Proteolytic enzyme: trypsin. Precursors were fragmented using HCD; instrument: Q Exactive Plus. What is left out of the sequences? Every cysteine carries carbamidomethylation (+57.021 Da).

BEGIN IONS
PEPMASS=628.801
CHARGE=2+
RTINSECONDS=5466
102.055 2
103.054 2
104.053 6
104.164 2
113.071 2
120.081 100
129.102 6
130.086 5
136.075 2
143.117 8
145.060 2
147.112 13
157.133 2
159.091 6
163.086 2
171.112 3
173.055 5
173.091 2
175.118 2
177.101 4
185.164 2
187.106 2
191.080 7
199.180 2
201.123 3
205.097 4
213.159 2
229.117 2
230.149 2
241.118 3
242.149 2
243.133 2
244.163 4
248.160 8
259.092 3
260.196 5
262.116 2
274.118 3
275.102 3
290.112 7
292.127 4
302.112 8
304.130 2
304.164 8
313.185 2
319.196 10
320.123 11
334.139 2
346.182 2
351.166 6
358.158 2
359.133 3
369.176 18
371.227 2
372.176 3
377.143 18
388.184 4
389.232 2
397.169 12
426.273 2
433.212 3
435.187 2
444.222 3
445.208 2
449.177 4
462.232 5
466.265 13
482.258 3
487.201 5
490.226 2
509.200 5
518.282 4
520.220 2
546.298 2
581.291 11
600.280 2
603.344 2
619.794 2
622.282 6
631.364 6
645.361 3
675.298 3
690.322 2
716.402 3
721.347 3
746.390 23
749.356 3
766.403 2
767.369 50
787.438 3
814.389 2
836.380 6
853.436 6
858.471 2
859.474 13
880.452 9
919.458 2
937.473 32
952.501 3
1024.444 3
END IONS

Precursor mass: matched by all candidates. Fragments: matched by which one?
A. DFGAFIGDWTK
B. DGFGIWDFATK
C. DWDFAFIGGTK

Option B. Matching b and y ions: 4 for A, 12 for B and 3 for C.

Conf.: confident, 99%
Ions assigned: {"immonium F": 120.081, "y1-H2O": 129.102, "y1-NH3": 130.086, "int(GI-CO)": 143.117, "a2": 145.060, "y1": 147.112, "immonium W": 159.091, "int(GI)": 171.112, "b2": 173.055, "int(AT)": 173.091, "int(GF-CO)": 177.101, "int(GF)": 205.097, "y2-H2O": 230.149, "y2": 248.160, "int(GFG)": 262.116, "a3": 292.127, "b3-H2O": 302.112, "y3": 319.196, "b3": 320.123, "int(DFA)": 334.139, "b4-H2O": 359.133, "b4": 377.143, "int(DFAT)": 435.187, "int(WDF)": 449.177, "a5": 462.232, "y4": 466.265, "b5": 490.226, "int(WDFA)": 520.220, "y5": 581.291, "parent-H2O(2+)": 619.794, "y6-H2O": 749.356, "y6": 767.369, "y7": 880.452, "y8-H2O": 919.458, "y8": 937.473}